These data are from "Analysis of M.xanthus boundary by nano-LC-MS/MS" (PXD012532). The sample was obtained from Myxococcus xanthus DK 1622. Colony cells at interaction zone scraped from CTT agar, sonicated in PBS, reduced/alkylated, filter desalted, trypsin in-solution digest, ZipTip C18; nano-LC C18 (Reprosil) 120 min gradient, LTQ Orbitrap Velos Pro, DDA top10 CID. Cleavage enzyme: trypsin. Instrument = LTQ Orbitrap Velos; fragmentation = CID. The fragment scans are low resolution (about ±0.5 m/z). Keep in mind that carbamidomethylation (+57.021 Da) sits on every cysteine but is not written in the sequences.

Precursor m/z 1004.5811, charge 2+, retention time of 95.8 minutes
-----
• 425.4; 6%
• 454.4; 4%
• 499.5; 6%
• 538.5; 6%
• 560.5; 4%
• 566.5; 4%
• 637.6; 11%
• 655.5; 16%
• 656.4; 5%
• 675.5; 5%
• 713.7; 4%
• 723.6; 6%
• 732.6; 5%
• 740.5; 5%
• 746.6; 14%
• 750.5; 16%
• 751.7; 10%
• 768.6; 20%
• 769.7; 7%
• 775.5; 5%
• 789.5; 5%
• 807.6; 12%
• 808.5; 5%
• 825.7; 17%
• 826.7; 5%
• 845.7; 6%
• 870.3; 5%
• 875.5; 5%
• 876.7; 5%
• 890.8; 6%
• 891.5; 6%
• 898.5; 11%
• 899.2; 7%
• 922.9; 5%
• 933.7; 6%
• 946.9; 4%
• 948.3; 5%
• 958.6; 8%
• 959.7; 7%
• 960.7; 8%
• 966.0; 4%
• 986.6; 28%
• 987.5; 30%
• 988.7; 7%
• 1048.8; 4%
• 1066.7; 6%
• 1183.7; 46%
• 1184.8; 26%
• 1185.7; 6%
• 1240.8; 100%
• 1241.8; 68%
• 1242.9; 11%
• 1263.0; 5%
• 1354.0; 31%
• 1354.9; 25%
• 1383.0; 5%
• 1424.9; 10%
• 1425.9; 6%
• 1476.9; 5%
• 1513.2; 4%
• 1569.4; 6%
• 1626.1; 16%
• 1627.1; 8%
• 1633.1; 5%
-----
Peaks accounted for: 560.5 [y6], 566.5 [b7-H2O], 637.6 [b8-H2O], 655.5 [b8], 656.4 [b8 iso1], 675.5 [y7], 740.5 [a9], 746.6 [y8], 750.5 [b9-H2O], 768.6 [b9], 769.7 [b9 iso1], 807.6 [b10-H2O], 808.5 [b10-H2O iso1], 825.7 [b10], 826.7 [b10 iso1], 845.7 [y9], 870.3 [y19++], 898.5 [y20++], 948.3 [y21++], 958.6 [y10], 959.7 [y10 iso1], 1183.7 [y12], 1184.8 [y12 iso1], 1240.8 [y13], 1241.8 [y13 iso1], 1354.0 [y14], 1354.9 [y14 iso1], 1424.9 [y15], 1425.9 [y15 iso1], 1626.1 [y18], 1627.1 [y18 iso1], 1633.1 [b18]
Candidate peptides:
1. IVGIGGSALGPQLVADALGTAK (99%)
Intensity explained: 70%; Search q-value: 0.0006; From protein: Glucose-6-phosphate isomerase (pgi, Q1CX51); Position in protein: 119-140; Measured neutral mass: 2007.148 Da